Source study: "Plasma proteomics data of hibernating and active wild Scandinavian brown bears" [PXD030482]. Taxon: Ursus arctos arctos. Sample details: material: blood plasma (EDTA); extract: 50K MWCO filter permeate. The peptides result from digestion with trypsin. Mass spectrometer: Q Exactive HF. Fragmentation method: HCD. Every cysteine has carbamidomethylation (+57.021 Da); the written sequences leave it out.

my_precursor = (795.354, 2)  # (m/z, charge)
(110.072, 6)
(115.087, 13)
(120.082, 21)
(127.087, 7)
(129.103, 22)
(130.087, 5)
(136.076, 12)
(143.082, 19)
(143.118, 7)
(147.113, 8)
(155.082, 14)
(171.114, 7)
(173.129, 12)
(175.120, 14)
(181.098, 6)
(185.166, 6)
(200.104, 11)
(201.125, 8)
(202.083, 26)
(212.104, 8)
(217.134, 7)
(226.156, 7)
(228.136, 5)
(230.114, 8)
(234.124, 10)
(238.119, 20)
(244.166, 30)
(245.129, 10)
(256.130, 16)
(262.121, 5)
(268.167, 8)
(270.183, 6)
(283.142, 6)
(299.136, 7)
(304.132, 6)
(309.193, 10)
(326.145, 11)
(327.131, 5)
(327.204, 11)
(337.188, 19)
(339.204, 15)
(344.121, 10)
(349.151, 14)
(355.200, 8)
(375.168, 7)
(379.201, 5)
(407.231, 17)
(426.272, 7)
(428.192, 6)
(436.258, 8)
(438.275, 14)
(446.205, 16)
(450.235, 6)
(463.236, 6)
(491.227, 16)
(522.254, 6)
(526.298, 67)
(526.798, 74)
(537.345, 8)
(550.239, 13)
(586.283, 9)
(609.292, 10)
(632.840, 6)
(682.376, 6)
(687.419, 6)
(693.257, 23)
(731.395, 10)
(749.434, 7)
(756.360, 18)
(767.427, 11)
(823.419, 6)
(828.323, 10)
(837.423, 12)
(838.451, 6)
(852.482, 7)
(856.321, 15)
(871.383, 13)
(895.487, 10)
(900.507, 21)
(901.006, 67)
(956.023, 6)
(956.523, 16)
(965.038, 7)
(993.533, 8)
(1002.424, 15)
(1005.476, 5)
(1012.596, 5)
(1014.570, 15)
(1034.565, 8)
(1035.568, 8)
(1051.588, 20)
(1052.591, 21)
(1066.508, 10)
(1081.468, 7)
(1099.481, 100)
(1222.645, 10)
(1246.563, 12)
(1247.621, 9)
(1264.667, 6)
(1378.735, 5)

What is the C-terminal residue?
K = lysine.

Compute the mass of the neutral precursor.
Multiplying (m/z − 1.00728) by 2 gives a neutral mass of 1588.693 Da.

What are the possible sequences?
AASNFPMDFSDYPK [99%]

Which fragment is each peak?
115.087 = a2; 120.082 = Imm-F; 129.103 = y1-H2O; 130.087 = y1-NH3; 136.076 = Imm-Y; 143.082 = b2; 147.113 = y1; 212.104 = b3-H2O; 226.156 = y2-H2O; 230.114 = b3; 244.166 = y2; 326.145 = b4-H2O; 327.131 = b4-NH3; 349.151 = int(SNF); 407.231 = y3; 446.205 = int(SNFP); 491.227 = b5; 522.254 = y4; 550.239 = y9^2+; 609.292 = y5; 693.257 = int(PMDFSD); 756.360 = y6; 871.383 = y7; 1002.424 = y8; 1081.468 = y9-H2O; 1099.481 = y9

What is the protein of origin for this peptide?
Apolipoprotein B (APOB, A0A452SJS0, Ursus americanus), residues 1178 to 1191; number of other genes with the same peptide: 1.

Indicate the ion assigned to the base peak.
The peak at m/z 1099.481 is the ion y9, which here means the last 9 residues (PMDFSDYPK), charge 1+.

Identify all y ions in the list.
y1, y2, y3, y4, y5, y6, y7, y8 and y9.